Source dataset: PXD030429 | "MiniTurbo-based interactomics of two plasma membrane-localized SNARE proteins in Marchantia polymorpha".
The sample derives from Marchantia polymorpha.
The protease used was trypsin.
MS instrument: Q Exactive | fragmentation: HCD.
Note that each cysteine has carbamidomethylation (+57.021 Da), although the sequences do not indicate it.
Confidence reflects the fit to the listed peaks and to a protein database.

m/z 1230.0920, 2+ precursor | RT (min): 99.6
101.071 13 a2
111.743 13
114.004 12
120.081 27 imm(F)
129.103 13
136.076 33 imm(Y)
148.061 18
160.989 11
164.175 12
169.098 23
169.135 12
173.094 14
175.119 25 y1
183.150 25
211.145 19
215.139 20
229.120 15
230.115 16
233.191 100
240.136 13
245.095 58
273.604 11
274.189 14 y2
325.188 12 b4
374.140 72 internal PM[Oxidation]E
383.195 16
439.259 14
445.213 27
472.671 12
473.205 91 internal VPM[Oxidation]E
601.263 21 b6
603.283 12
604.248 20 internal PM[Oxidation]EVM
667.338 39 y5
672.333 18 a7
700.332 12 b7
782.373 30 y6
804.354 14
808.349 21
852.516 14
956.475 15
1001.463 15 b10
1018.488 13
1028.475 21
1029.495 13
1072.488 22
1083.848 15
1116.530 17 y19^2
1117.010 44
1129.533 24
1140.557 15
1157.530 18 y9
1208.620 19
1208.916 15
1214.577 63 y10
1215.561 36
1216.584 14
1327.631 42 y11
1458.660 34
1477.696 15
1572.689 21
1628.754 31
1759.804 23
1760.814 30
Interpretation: AGVPM[Oxidation]EVMGLMLGEFVDEYTVR (near certain, 98%)
Modified residues: oxidation on M5
Elemental formula: C108H171N25O34S3
Monoisotopic mass: 2458.1582 Da
Error: +4.6 ppm
Intensity explained: 38%
Bonds covered: 12 of 21
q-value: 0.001